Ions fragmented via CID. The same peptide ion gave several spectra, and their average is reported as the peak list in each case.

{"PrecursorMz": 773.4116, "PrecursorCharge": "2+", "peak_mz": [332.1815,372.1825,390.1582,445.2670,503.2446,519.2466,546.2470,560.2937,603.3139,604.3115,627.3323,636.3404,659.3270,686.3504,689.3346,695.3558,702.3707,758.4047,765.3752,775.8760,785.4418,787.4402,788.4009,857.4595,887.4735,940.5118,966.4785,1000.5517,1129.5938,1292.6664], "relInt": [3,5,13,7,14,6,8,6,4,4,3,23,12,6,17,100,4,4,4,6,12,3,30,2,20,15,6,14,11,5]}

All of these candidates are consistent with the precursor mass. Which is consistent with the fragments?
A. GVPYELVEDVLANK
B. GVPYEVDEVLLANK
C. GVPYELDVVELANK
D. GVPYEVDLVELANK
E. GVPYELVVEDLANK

E

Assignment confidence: secure, 99%
Annotation: y3 (332.1815), y4 (445.2670), y5 (560.2937), y6 (689.3346), y7 (788.4009), y8 (887.4735), y9 (1000.5517), y10 (1129.5938), y11 (1292.6664), y12++ (695.3558), b5 (546.2470), b6 (659.3270), b7 (758.4047), b8 (857.4595), y12-H2O++ (686.3504), internal PYE (390.1582), internal PYEL (503.2446)